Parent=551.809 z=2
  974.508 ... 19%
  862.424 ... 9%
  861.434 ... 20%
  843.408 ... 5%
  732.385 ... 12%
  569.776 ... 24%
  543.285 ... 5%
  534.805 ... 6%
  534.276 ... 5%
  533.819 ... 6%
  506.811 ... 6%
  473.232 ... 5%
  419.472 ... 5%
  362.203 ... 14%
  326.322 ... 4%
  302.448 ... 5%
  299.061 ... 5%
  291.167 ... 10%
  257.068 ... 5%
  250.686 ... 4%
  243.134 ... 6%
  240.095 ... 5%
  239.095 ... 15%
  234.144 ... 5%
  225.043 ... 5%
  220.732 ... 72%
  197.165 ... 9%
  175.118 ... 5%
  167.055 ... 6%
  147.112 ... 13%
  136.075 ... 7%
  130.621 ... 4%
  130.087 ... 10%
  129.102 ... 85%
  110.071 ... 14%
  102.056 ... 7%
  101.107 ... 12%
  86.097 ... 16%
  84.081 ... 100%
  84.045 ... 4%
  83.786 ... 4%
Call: KLELEQAGSK, confident
Molecular formula: C47H83N13O17 | Calculated mass: 1101.6030 Da | Intensity explained: 57% | Bond coverage: 7 of 9 | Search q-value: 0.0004 | Source protein: Myosin-2 (MYO2, P19524) | Species: Saccharomyces cerevisiae | Order taken from the database: L4-Q6
Annotated peaks:
ion	m/z
K-NH3 immonium	84.081
y1-H2O	129.102
y8	861.434
y9	974.508
L/I immonium	86.097
y4	362.203
y1	147.112
a1	101.107
y7	732.385
y3	291.167
y1-NH3	130.087
E immonium	102.056
y2	234.144
y5-NH3	473.232
E-H2O immonium	84.045

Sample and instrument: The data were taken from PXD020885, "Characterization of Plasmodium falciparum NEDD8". The sample comes from Saccharomyces cerevisiae. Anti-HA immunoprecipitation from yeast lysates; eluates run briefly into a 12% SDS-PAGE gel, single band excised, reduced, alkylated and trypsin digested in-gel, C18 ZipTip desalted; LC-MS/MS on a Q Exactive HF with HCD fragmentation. Conditions of this sample: strain: BY4741; material: anti-HA immunoprecipitate of cell lysate; genotype: wild type; treatment: anti-HA immunoprecipitation; medium: YPD; extract: in-gel tryptic digest. The proteins were cleaved with trypsin. Setup: Q Exactive HF, HCD.